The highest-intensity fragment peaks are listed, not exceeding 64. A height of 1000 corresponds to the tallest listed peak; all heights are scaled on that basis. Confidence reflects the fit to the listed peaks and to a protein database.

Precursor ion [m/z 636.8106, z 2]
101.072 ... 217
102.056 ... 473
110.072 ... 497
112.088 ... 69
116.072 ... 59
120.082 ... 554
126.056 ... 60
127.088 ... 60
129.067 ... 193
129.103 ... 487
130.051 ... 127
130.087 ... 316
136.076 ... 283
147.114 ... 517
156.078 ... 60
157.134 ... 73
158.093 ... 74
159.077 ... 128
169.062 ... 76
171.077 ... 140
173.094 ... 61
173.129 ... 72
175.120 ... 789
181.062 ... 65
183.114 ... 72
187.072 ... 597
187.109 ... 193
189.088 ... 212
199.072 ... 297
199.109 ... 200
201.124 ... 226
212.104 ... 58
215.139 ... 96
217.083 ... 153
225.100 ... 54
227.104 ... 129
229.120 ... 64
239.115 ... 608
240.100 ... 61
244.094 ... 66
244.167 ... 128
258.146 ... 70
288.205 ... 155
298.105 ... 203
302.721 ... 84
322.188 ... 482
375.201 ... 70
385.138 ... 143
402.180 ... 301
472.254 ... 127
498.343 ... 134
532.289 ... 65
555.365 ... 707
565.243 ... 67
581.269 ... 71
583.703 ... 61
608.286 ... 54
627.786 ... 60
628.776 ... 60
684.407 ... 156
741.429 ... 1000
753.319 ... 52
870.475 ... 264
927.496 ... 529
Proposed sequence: ESEGEGEGPLLR [near certain]
Chemical formula: C52H85N15O22; Protein's organism: Homo sapiens; Neutral mass: 1271.607 Da
Peak identities: {"y1": 175.120, "y2": 288.205, "y4": 498.343, "y5": 555.365, "y6": 684.407, "y7": 741.429, "y8": 870.475, "y9": 927.496, "b2": 217.083, "y1-NH3": 158.093, "b2-H2O": 199.072, "b4-H2O": 385.138, "a1": 102.056, "a2": 189.088, "int. GEG": 244.094, "Imm-R-NH3": 112.088}

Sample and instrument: Organism: Homo sapiens. Enzyme used for proteolysis: trypsin. Frag. method: HCD.